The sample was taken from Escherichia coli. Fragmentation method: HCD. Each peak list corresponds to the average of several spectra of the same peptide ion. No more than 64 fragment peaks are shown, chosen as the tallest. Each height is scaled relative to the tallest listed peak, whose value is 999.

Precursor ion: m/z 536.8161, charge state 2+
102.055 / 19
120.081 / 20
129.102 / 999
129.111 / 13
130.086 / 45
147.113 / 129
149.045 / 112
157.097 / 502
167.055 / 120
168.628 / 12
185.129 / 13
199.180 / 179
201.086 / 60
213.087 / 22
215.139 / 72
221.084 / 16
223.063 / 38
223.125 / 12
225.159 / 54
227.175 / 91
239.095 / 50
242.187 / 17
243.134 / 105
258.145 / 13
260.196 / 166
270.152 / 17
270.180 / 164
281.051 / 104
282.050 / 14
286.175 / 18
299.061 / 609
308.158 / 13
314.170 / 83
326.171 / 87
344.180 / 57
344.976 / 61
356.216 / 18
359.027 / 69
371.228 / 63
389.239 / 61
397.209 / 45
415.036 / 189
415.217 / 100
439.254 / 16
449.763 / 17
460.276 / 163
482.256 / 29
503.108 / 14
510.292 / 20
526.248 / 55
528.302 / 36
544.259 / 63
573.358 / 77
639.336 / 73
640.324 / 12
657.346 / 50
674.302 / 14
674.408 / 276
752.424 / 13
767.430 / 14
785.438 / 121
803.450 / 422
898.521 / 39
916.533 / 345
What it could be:
* (carb)-ILETLAEIK, 99%
Chemical formula: C48H85N11O16
From protein: Oligopeptidase A (prlC, P27298)
Position in protein: 573-581
Organism: Escherichia coli
Order not fixed by the main ion series: none
Annotated peaks:
102.055 / 19 (Imm-E)
120.081 / 20 (unknown)
129.102 / 999 (a1)
129.111 / 13 (unknown)
130.086 / 45 (y1-NH3)
147.113 / 129 (y1)
149.045 / 112 (unknown)
157.097 / 502 (b1)
167.055 / 120 (unknown)
168.628 / 12 (unknown)
185.129 / 13 (int LA)
199.180 / 179 (unknown)
201.086 / 60 (int AE)
213.087 / 22 (unknown)
215.139 / 72 (int TL)
221.084 / 16 (unknown)
223.063 / 38 (unknown)
223.125 / 12 (unknown)
225.159 / 54 (unknown)
227.175 / 91 (unknown)
239.095 / 50 (unknown)
242.187 / 17 (a2)
243.134 / 105 (int LE)
258.145 / 13 (unknown)
260.196 / 166 (y2)
270.152 / 17 (unknown)
270.180 / 164 (b2)
281.051 / 104 (unknown)
282.050 / 14 (unknown)
286.175 / 18 (int TLA)
299.061 / 609 (unknown)
308.158 / 13 (unknown)
314.170 / 83 (int LAE)
326.171 / 87 (int LET-H2O)
344.180 / 57 (int LET)
344.976 / 61 (unknown)
356.216 / 18 (unknown)
359.027 / 69 (unknown)
371.228 / 63 (a3)
389.239 / 61 (y3)
397.209 / 45 (unknown)
415.036 / 189 (unknown)
415.217 / 100 (int ETLA)
439.254 / 16 (unknown)
449.763 / 17 (y8-H2O++)
460.276 / 163 (y4)
482.256 / 29 (b4-H2O)
503.108 / 14 (unknown)
510.292 / 20 (unknown)
526.248 / 55 (unknown)
528.302 / 36 (parent-NH3++)
544.259 / 63 (unknown)
573.358 / 77 (y5)
639.336 / 73 (unknown)
640.324 / 12 (unknown)
657.346 / 50 (unknown)
674.302 / 14 (unknown)
674.408 / 276 (y6)
752.424 / 13 (unknown)
767.430 / 14 (unknown)
785.438 / 121 (y7-H2O)
803.450 / 422 (y7)
898.521 / 39 (y8-H2O)
916.533 / 345 (y8)